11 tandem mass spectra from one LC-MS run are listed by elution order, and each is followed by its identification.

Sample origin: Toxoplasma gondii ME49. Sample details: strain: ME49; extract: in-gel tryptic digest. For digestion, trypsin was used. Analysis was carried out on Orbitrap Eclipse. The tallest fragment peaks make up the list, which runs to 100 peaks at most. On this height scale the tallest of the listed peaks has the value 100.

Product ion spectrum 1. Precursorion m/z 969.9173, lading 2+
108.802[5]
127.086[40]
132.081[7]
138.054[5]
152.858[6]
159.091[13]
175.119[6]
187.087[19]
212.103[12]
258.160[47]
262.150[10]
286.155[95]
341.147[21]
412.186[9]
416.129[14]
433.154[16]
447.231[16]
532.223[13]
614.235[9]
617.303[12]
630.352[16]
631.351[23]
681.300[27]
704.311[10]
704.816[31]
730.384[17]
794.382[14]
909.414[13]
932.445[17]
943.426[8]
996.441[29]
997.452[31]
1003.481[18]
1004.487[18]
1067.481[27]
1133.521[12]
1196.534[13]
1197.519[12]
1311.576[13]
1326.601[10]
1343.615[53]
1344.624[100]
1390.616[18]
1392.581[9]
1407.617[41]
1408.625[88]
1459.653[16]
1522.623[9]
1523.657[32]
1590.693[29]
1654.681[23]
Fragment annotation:
175.119 y(1)+
262.150 y(2)+
447.231 y(4)+
681.300 y(6)+
794.382 y(7)+
909.414 y(8)+
996.441 y(9)+
1067.481 y(10)+
1407.617 y(13)+
704.311 y(13)++
286.155 b(2)+
532.223 b(4)+
617.303 y(6)-CH4SO+
730.384 y(7)-CH4SO+
932.445 y(9)-CH4SO+
1003.481 y(10)-CH4SO+
1343.615 y(13)-CH4SO+
258.160 a(2)+
341.147 int. PNE
412.186 int. PNEA
433.154 int. WMD
159.091 immonium W
997.452 y(9)+ 13C
1004.487 y(10)-CH4SO+ 13C
Best hit: VWMDPNEASDISM(ox)ANSR [99%]
Bond coverage: 10 of 16
Taxon: Toxoplasma gondii
Neutral mass: 1937.820 Da

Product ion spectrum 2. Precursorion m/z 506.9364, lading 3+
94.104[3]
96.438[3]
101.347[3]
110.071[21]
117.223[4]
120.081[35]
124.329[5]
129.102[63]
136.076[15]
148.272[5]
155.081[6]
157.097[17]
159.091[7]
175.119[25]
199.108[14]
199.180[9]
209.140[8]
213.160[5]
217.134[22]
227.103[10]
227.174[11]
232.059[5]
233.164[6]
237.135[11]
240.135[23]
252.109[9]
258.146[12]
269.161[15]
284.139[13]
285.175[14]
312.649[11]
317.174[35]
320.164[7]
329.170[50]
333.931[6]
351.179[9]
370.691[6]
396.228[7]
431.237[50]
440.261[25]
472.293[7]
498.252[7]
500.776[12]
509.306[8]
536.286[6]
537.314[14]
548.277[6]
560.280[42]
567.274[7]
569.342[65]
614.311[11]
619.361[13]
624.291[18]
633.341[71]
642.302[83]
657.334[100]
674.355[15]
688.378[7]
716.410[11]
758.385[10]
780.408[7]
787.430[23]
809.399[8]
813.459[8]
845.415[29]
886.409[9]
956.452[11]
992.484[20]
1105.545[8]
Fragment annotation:
175.119 y(1)+
431.237 y(4)+
560.280 y(5)+
657.334 y(6)+
329.170 y(6)++
758.385 y(7)+
845.415 y(8)+
992.484 y(9)+
157.097 b(2)+
320.164 y(6)-H2O++
370.691 y(7)-H2O++
396.228 b(5)-H2O+
509.306 b(6)-H2O+
129.102 a(2)+
240.135 int. VGT-H2O
258.146 int. VGT
120.081 immonium F
Best hit: GVGTVLFSTPEGAQR [95%]
Bond coverage: 8 of 14
Taxon: Toxoplasma gondii
Neutral mass: 1517.787 Da
Likely interfering peptide: HVGGFSGPFPM(ox)TLR, 3+, precursor 506.92. Ions: b(2)+ 237.135, b(4)+ 351.179, y(4)+ 536.286, y(5)+ 633.341, b(7)+ 642.302, y(6)+ 780.408

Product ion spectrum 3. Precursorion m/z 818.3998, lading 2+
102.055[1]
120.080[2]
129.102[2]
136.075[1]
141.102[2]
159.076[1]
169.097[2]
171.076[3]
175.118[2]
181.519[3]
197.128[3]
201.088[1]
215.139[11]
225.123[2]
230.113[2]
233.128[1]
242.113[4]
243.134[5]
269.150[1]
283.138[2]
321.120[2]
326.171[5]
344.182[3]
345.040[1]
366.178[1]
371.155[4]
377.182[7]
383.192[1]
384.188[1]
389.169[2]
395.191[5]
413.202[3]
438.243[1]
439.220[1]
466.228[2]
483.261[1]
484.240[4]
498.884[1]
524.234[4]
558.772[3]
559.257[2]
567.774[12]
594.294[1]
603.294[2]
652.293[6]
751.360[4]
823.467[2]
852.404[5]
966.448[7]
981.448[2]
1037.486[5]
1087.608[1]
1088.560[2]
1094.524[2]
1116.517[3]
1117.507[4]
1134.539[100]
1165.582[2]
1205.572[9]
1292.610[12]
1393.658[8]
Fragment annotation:
175.118 y(1)+
524.234 y(4)+
652.293 y(5)+
751.360 y(6)+
852.404 y(7)+
966.448 y(8)+
1037.486 y(9)+
1134.539 y(10)+
567.774 y(10)++
1205.572 y(11)+
603.294 y(11)++
1292.610 y(12)+
1393.658 y(13)+
243.134 b(2)+
344.182 b(3)+
1116.517 y(10)-H2O+
1117.507 y(10)-NH3+
558.772 y(10)-H2O++
559.257 y(10)-NH3++
594.294 y(11)-H2O++
225.123 b(2)-H2O+
326.171 b(3)-H2O+
413.202 b(4)-H2O+
484.240 b(5)-H2O+
102.055 a(1)+
215.139 a(2)+
141.102 int. AP-CO
159.076 int. SA
169.097 int. AP
283.138 int. PAN
384.188 int. PANT
Best hit: EITSAPANTVQSMMR [99%]
Bond coverage: 11 of 14
Taxon: Toxoplasma gondii
Neutral mass: 1634.785 Da

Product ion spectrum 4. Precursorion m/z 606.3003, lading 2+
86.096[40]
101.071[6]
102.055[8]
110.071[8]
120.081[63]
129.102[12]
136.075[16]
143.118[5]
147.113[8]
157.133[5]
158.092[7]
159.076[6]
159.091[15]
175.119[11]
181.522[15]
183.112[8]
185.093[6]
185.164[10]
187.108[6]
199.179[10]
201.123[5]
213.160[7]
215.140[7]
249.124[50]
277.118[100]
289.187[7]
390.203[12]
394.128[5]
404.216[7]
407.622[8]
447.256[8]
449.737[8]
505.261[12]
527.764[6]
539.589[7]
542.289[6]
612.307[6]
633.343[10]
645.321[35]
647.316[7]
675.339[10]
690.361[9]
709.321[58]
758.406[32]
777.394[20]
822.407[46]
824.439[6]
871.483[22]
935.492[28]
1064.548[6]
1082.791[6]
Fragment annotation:
147.113 y(1)+
289.187 y(3)+
404.216 y(4)+
505.261 y(5)+
709.321 y(7)+
822.407 y(8)+
935.492 y(9)+
1064.548 y(10)+
277.118 b(2)+
390.203 b(3)+
129.102 y(1)-H2O+
201.123 y(2)-NH3+
645.321 y(7)-CH4SO+
758.406 y(8)-CH4SO+
249.124 a(2)+
86.096 immonium L/I
102.055 immonium E
120.081 immonium F
Best hit: FEILGM(ox)TDAAK [99%]
Bond coverage: 8 of 10
Taxon: Toxoplasma gondii
Neutral mass: 1210.586 Da

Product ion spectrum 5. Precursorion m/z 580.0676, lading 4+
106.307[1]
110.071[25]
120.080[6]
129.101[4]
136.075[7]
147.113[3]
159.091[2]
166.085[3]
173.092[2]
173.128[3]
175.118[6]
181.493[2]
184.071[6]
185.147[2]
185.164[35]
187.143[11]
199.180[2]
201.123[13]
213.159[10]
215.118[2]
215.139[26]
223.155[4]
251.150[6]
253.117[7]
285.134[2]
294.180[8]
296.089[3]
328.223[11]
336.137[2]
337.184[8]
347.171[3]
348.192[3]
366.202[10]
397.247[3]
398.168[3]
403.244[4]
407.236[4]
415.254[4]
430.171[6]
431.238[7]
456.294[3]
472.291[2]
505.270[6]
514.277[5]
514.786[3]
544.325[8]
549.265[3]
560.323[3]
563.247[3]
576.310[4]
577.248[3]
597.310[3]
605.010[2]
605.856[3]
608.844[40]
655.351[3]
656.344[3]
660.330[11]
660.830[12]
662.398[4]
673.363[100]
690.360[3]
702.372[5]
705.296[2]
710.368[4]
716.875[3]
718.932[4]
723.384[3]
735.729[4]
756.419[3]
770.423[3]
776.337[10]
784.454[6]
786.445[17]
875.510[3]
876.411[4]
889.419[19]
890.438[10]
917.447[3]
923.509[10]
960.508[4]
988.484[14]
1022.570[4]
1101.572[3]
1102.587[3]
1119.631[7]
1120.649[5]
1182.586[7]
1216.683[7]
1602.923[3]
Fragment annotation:
175.118 y(1)+
576.310 y(6)+
673.363 y(7)+
337.184 y(7)++
786.445 y(8)+
923.509 y(9)+
1022.570 y(10)+
1119.631 y(11)+
560.323 y(11)++
1216.683 y(12)+
608.844 y(12)++
702.372 y(19)+++
1102.587 y(20)++
213.159 b(2)+
505.270 b(4)+
917.447 b(7)+
988.484 b(8)+
1101.572 b(9)+
605.010 b(16)+++
655.351 y(7)-H2O+
656.344 y(7)-NH3+
756.419 y(15)-NH3++
185.164 a(2)+
173.092 int. AT
223.155 int. HL-CO
251.150 int. HL
285.134 int. HF
294.180 int. PPV
347.171 int. FQA
430.171 int. YEH
431.238 int. PPVH
544.325 int. PPVHL
110.071 immonium H
120.080 immonium F
136.075 immonium Y
Best hit: LVYEHFQALPPVHLPAATSAR [99%]
Bond coverage: 14 of 20
Taxon: Toxoplasma gondii
Neutral mass: 2316.241 Da

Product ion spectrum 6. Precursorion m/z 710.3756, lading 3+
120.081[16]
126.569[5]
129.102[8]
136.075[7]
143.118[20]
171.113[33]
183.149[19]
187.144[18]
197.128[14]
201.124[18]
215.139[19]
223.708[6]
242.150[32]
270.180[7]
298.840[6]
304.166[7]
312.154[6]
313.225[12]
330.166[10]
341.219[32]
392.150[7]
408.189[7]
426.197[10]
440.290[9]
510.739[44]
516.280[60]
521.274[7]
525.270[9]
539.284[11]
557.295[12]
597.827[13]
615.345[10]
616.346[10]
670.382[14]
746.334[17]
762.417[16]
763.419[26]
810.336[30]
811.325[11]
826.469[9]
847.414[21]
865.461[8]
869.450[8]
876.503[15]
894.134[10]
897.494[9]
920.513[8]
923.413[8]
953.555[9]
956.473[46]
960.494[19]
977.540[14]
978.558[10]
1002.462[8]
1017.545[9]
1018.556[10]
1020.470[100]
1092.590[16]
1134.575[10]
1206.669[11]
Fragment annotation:
810.336 y(7)+
923.413 y(8)+
1020.470 y(9)+
510.739 y(9)++
171.113 b(2)+
242.150 b(3)+
341.219 b(4)+
440.290 b(5)+
129.102 y(1)-H2O+
746.334 y(7)-CH4SO+
956.473 y(9)-CH4SO+
1002.462 y(9)-H2O+
978.558 b(11)-H2O+
143.118 a(2)+
313.225 a(4)+
270.180 int. VAV
525.270 int. PIGEQ
557.295 int. PSASTL
Best hit: AVAVVPSASTLIPIGEQM(ox)DSK [90%]
Bond coverage: 7 of 20
Taxon: Toxoplasma gondii
Neutral mass: 2128.105 Da

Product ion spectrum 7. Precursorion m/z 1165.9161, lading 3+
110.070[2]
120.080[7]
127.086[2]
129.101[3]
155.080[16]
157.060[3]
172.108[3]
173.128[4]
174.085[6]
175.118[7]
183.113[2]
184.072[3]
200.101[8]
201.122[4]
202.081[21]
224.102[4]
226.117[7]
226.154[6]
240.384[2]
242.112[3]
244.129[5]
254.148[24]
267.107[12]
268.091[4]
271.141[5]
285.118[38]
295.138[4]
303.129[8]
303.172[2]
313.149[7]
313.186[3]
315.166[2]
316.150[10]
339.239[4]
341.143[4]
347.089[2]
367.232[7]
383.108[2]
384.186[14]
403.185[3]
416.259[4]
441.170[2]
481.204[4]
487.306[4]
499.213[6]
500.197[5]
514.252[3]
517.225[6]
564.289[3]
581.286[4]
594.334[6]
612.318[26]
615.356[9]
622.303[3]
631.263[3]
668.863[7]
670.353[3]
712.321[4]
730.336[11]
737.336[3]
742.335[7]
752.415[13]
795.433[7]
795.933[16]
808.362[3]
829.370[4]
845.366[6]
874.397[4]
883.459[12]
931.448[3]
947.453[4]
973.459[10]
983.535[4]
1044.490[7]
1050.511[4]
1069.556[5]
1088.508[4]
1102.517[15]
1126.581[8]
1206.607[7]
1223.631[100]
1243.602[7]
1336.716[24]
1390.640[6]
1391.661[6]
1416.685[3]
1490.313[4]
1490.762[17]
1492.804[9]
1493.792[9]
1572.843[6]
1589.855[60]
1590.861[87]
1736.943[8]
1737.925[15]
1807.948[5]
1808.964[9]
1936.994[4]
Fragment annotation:
175.118 y(1)+
416.259 y(3)+
615.356 y(5)+
752.415 y(6)+
883.459 y(7)+
1069.556 y(9)+
1126.581 y(10)+
1223.631 y(11)+
612.318 y(11)++
1336.716 y(12)+
668.863 y(12)++
1492.804 y(14)+
1589.855 y(15)+
795.433 y(15)++
1736.943 y(16)+
1807.948 y(17)+
202.081 b(2)+
303.129 b(3)+
517.225 b(5)+
742.335 b(8)+
829.370 b(9)+
1206.607 y(11)-NH3+
1572.843 y(15)-NH3+
184.072 b(2)-H2O+
285.118 b(3)-H2O+
384.186 b(4)-H2O+
499.213 b(5)-H2O+
500.197 b(5)-NH3+
174.085 a(2)+
127.086 int. PG-CO
155.080 int. PG
172.108 int. AQ-CO
173.128 int. TV-CO
183.113 int. TV-H2O
200.101 int. AQ
201.122 int. TV
224.102 int. PGS-H2O
226.117 int. PGA
242.112 int. PGS
244.129 int. SGV
254.148 int. PGV
271.141 int. AQA
313.149 int. PGAS
313.186 int. QAL
315.166 int. SGVA
316.150 int. TVD
341.143 int. DPGA
367.232 int. PGVL
403.185 int. STVD
110.070 immonium H
120.080 immonium F
1590.861 y(15)+ 13C
1808.964 y(17)+ 13C
Best hit: NSTVDPGASSSSGVSGVAQAFPGVLPGSVMHQALQR [99%]
Bond coverage: 18 of 35
Taxon: Toxoplasma gondii
Neutral mass: 3494.726 Da

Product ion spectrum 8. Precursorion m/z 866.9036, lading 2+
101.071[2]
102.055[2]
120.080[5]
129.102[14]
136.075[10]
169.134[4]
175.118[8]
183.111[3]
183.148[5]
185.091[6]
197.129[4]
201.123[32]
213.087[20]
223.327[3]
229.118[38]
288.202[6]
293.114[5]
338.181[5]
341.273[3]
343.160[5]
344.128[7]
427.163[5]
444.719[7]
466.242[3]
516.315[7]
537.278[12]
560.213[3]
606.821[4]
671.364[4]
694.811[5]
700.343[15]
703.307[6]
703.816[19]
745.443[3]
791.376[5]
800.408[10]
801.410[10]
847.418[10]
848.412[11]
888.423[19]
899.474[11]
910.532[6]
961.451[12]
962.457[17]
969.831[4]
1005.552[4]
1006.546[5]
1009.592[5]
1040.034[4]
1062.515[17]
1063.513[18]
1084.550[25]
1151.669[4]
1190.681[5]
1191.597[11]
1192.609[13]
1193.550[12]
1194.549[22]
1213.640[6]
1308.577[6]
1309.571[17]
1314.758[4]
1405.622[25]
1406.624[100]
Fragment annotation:
175.118 y(1)+
338.181 y(2)+
466.242 y(3)+
537.278 y(4)+
700.343 y(5)+
847.418 y(6)+
961.451 y(7)+
1062.515 y(8)+
1193.550 y(9)+
1308.577 y(10)+
1405.622 y(11)+
703.307 y(11)++
229.118 b(2)+
694.811 y(11)-NH3++
201.123 a(2)+
344.128 int. PDM
101.071 immonium Q
120.080 immonium F
136.075 immonium Y
1063.513 y(8)+ 13C
Best hit: DLVPDMTNFYAQYR [99%]
Bond coverage: 12 of 13
Taxon: Toxoplasma gondii
Neutral mass: 1731.793 Da

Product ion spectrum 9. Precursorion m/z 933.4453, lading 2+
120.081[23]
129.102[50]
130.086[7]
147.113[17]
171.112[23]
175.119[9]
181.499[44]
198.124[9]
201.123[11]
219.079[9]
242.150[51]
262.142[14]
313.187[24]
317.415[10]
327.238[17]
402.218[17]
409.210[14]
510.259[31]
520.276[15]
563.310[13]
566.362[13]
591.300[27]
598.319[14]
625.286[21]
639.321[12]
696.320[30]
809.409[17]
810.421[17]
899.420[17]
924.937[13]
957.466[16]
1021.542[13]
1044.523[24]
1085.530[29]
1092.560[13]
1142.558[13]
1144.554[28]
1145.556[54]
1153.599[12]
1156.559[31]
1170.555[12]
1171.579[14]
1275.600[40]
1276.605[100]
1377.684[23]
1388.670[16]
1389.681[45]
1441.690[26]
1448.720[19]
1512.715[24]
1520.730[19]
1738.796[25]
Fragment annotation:
147.113 y(1)+
262.142 y(2)+
409.210 y(3)+
510.259 y(4)+
625.286 y(5)+
696.320 y(6)+
809.409 y(7)+
1144.554 y(10)+
1275.600 y(11)+
1388.670 y(12)+
591.300 b(5)+
1170.555 b(10)+
129.102 y(1)-H2O+
130.086 y(1)-NH3+
198.124 b(2)-H2O+
563.310 a(5)+
924.937 p-NH3++
120.081 immonium F
Best hit: KSMMIMTSFIADTFDK [99%]
Bond coverage: 10 of 15
Neutral mass: 1864.876 Da

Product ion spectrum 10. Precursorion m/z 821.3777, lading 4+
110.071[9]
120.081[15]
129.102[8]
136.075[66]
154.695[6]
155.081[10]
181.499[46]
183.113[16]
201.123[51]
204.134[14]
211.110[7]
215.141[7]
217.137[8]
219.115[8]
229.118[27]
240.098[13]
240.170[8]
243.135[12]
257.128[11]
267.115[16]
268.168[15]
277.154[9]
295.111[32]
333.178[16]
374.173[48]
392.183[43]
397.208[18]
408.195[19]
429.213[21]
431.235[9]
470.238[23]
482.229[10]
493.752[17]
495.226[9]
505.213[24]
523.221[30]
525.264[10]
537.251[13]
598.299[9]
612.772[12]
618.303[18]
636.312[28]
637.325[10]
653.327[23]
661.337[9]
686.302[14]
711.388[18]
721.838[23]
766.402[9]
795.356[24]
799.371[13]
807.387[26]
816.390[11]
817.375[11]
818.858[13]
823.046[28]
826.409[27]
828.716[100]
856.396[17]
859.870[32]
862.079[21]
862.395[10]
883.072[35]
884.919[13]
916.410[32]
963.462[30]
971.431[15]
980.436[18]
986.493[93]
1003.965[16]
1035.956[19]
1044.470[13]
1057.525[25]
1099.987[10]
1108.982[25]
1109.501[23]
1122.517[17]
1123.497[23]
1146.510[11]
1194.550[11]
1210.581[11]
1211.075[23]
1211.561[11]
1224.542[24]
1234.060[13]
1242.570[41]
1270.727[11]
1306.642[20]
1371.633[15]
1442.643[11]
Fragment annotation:
204.134 y(2)+
333.178 y(3)+
470.238 y(4)+
598.299 y(5)+
711.388 y(6)+
826.409 y(7)+
963.462 y(8)+
482.229 y(8)++
1123.497 y(9)+
1224.542 y(10)+
612.772 y(10)++
1371.633 y(11)+
686.302 y(11)++
1442.643 y(12)+
721.838 y(12)++
795.356 y(13)++
859.870 y(14)++
916.410 y(15)++
980.436 y(16)++
1044.470 y(17)++
1108.982 y(18)++
1242.570 y(21)++
828.716 y(21)+++
883.072 y(22)+++
229.118 b(2)+
392.183 b(3)+
523.221 b(4)+
636.312 b(5)+
799.371 b(6)+
129.102 y(1)-H2O+
971.431 y(16)-H2O++
1035.956 y(17)-NH3++
1099.987 y(18)-H2O++
1234.060 y(21)-NH3++
211.110 b(2)-H2O+
374.173 b(3)-H2O+
505.213 b(4)-H2O+
618.303 b(5)-H2O+
201.123 a(2)+
495.226 a(4)+
155.081 int. PG
215.141 int. LE-CO
219.115 int. AF
243.135 int. LE
267.115 int. YM-CO
268.168 int. PGL
277.154 int. IY
295.111 int. YM
397.208 int. PGLE
408.195 int. YMI
525.264 int. PGLEQ
653.327 int. PGLEQQ
110.071 immonium H
120.081 immonium F
136.075 immonium Y
Best hit: EVYMIYPGLEQQLEM(ox)AFTC(cam)HDLQHEGK [99%]
Bond coverage: 22 of 26
Taxon: Toxoplasma gondii
Neutral mass: 3281.482 Da

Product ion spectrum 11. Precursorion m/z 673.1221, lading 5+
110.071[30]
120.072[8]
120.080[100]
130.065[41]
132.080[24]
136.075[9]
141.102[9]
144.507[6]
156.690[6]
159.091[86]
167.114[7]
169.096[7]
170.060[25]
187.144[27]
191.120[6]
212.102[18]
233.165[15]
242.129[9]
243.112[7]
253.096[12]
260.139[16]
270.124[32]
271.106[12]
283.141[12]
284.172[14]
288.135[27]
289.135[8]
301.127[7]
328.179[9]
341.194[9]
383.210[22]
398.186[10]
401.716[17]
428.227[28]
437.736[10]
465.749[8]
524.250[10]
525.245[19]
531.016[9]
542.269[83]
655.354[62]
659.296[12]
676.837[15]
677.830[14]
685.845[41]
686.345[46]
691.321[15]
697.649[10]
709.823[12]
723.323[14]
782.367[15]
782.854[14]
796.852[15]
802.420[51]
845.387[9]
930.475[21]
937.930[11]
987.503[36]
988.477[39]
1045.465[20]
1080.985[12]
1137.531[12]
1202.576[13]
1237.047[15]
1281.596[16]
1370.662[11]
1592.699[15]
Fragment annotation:
284.172 y(2)+
341.194 y(3)+
428.227 y(4)+
542.269 y(5)+
655.354 y(6)+
328.179 y(6)++
802.420 y(7)+
401.716 y(7)++
930.475 y(9)+
465.749 y(9)++
987.503 y(10)+
1202.576 y(12)+
685.845 y(14)++
288.135 b(2)+
1137.531 b(17)++
524.250 y(5)-H2O+
525.245 y(5)-NH3+
676.837 y(14)-H2O++
270.124 b(2)-H2O+
383.210 b(3)-H2O+
845.387 b(12)-H2O++
260.139 a(2)+
141.102 int. PA-CO
169.096 int. PA
212.102 int. PN
283.141 int. PAN
398.186 int. PNW
110.071 immonium H
120.080 immonium F
136.075 immonium Y
159.091 immonium W
686.345 y(14)++ 13C
Best hit: WTLPNWWYHYLM(ox)HFPANTGGAFINSGHK [90%]
Bond coverage: 12 of 27
Taxon: Toxoplasma gondii
Neutral mass: 3360.574 Da